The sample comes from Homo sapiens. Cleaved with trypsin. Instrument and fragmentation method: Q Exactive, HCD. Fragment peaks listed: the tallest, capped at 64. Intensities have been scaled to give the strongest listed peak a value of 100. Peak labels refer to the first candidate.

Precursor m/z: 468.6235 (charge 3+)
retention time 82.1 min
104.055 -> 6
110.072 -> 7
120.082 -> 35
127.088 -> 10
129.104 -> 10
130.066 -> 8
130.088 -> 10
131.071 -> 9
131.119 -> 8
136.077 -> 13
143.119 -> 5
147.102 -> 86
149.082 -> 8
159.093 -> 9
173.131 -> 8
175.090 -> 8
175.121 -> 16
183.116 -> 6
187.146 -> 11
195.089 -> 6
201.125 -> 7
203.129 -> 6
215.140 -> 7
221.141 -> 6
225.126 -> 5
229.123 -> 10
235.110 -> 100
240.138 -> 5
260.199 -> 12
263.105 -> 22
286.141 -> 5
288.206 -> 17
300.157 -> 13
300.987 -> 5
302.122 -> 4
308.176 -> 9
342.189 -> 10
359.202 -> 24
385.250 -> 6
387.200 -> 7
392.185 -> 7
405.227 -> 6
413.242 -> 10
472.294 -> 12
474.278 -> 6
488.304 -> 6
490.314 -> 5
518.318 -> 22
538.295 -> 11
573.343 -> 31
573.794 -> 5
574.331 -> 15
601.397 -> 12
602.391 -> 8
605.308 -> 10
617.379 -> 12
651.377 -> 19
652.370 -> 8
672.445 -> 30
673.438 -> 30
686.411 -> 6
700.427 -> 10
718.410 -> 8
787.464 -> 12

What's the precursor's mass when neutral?
It is 1402.849 Da, since (m/z − 1.00728) × 3 gives that value.

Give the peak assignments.
y1 175.12; y3 359.20; y4 472.29; y5 573.34; y6 686.41; y7 787.46; b2 195.09; b3 308.18; b4 405.23; b5 518.32; b6 617.38; b7-H2O 700.43; a5 490.31; H immonium 110.07

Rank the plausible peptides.
HGLPLVTLTLPSR (very strong, 99%)